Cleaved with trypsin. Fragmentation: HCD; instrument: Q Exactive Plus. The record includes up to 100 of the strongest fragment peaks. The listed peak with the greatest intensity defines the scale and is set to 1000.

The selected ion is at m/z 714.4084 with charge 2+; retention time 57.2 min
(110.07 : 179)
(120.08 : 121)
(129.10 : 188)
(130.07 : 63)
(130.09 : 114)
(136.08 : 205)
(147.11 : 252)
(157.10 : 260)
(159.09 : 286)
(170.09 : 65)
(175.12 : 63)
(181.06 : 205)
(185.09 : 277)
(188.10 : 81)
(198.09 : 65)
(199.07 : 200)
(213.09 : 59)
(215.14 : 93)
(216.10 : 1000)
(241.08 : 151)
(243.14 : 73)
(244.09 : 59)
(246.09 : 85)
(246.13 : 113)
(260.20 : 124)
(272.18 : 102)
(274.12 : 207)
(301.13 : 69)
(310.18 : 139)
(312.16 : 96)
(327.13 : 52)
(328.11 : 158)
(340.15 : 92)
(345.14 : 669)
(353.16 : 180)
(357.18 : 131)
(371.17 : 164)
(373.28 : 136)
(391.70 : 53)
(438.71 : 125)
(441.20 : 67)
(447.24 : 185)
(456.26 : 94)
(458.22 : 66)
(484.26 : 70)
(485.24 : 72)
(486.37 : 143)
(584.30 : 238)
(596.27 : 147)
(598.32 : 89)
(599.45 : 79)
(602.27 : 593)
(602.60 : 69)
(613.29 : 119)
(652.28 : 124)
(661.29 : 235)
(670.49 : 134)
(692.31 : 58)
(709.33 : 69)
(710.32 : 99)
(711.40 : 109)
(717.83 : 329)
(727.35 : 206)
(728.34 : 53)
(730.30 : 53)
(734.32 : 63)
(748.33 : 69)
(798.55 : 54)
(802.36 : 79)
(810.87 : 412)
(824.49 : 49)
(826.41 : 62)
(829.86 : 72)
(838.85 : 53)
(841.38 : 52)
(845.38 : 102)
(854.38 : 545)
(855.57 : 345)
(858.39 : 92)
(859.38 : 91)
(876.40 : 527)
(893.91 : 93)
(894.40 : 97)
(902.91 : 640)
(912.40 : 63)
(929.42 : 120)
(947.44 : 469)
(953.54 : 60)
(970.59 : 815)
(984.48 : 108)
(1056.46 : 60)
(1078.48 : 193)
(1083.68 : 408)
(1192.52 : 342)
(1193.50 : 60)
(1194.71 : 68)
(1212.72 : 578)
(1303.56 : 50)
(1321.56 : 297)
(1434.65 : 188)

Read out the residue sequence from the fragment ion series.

Converting the precursor at m/z 714.4084 (2+) to neutral mass gives 1426.802 Da.

y ladder as read from the C-terminus, with water plus a proton (19.018) as the base:
y1 147.11: +128.09 = K
y2 260.20: +113.09 = L/I
y3 373.28: +113.08 = L/I
y4 486.37: +113.09 = L/I
y5 599.45: +113.08 = L/I
y6 670.49: +71.04 = A
y7 798.55: +128.06 = Q
y8 855.57: +57.02 = G
y9 970.59: +115.02 = D
y10 1083.68: +113.09 = L/I
y11 1212.72: +129.04 = E
Taking the last y ion from MH+ leaves 215.09 = possibly N + T, or Q + S

We read the b series from the N-terminus, starting from a proton (1.007):
b2 216.10: +215.09 = possibly N + T, or Q + S
b3 345.14: +129.04 = E

The steps fix <gap 215.09>ELDGQALLLLK, where a mass stands for residues that they leave open. L = Leu or Ile.

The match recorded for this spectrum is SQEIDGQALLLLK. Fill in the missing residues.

SQ weighs 215.091, for the gap of 215.09.
Total: 1426.803 Da calculated, 1426.802 Da from the precursor.

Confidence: very high
Ions assigned: 147.11 = y1, 260.20 = y2, 373.28 = y3, 486.37 = y4, 599.45 = y5, 670.49 = y6, 798.55 = y7, 855.57 = y8, 970.59 = y9, 1083.68 = y10, 1212.72 = y11, 216.10 = b2, 345.14 = b3, 129.10 = y1-H2O, 130.09 = y1-NH3, 1194.71 = y11-H2O, 198.09 = b2-H2O, 199.07 = b2-NH3, 327.13 = b3-H2O, 328.11 = b3-NH3, 441.20 = b4-NH3, 188.10 = a2